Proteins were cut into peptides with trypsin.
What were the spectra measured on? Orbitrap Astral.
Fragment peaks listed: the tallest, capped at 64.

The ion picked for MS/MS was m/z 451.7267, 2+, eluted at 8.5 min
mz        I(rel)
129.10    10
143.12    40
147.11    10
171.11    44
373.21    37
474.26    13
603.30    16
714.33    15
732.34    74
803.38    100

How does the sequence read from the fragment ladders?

The neutral mass calculated from the precursor m/z 451.7267 and charge 2+ is 901.439 Da.

y fragments, read from the C-terminus, starting with one water and one proton (19.018):
y1 147.11: +128.09 = K
y3 373.21: +226.10 = a gap, perhaps E + P
y4 474.26: +101.05 = T
y5 603.30: +129.04 = E
y6 732.34: +129.04 = E
y7 803.38: +71.04 = A
From: last y ion; to: whole peptide (MH+); difference: 99.07 = V

The steps fix VAEET(226.10 Da)K, where a mass stands for residues that they leave open.

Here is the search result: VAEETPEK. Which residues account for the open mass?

226.10 Da is PE, whose residues add up to 226.095.
Its calculated mass is 901.439 Da, and the precursor gives 901.439.

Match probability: 99%
Marked peaks: {"147.11": "y1 +K", "373.21": "y3 +PE", "474.26": "y4 +T", "603.30": "y5 +E", "732.34": "y6 +E", "803.38": "y7 +A", "171.11": "b2 +VA", "129.10": "y1-H2O", "714.33": "y6-H2O", "143.12": "a2"}